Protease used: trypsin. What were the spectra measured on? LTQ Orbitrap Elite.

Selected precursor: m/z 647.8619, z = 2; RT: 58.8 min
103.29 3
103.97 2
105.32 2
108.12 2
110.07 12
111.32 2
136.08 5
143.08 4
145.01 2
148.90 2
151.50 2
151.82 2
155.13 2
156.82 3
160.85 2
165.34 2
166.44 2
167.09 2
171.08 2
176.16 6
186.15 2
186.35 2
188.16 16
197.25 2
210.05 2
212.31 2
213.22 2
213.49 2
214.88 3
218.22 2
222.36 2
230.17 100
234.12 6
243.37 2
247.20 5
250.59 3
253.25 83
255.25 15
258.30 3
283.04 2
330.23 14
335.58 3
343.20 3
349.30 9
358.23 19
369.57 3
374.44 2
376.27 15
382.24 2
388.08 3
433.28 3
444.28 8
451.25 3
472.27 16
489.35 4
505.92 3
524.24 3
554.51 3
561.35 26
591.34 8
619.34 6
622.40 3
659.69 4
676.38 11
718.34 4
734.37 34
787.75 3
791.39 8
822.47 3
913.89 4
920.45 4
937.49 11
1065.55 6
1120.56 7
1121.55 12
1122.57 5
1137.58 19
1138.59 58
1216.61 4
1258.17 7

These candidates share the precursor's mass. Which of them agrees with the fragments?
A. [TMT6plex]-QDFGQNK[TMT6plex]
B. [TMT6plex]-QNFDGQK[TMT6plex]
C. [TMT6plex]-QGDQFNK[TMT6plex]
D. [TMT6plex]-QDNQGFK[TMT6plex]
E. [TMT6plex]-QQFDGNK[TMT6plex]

Candidate B, [TMT6plex]-QNFDGQK[TMT6plex].

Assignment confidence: 98%
Interpreted peaks:
230.17 intact tag
330.23 a1+
358.23 b1+
376.27 y1+
444.28 a2+
472.27 b2+
561.35 y3+
591.34 a3+
619.34 b3+
676.38 y4+
734.37 b4+
791.39 b5+
937.49 y6+